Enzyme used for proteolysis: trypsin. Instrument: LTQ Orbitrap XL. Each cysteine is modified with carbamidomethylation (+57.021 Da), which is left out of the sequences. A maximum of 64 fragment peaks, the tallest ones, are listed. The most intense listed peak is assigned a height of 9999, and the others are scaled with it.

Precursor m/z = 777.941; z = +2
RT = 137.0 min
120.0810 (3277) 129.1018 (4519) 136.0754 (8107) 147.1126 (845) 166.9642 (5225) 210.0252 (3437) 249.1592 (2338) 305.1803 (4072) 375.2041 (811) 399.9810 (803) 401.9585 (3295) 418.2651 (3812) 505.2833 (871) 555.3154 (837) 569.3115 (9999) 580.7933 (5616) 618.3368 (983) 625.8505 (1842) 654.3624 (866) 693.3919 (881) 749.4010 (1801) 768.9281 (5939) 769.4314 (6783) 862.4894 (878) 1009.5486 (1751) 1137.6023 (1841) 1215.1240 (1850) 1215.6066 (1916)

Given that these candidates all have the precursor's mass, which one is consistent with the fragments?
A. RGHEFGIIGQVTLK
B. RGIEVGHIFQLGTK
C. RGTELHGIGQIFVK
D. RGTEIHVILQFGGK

Chosen: B (RGIEVGHIFQLGTK). Ion types: b and y; matched: 1 for A, 14 for B, 1 for C and 1 for D.

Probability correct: 0.99
Peak annotations: immonium F at 120.0810, y_1-H2O at 129.1018, y_1 at 147.1126, y_3 at 305.1803, b_7²⁺ at 375.2041, y_4 at 418.2651, b_9²⁺ at 505.2833, b_5 at 555.3154, b_10²⁺ at 569.3115, b_11²⁺ at 625.8505, b_12²⁺ at 654.3624, y_6 at 693.3919, b_7 at 749.4010, prec-H2O²⁺ at 768.9281, prec-NH3²⁺ at 769.4314, b_8 at 862.4894, b_9 at 1009.5486, b_10 at 1137.6023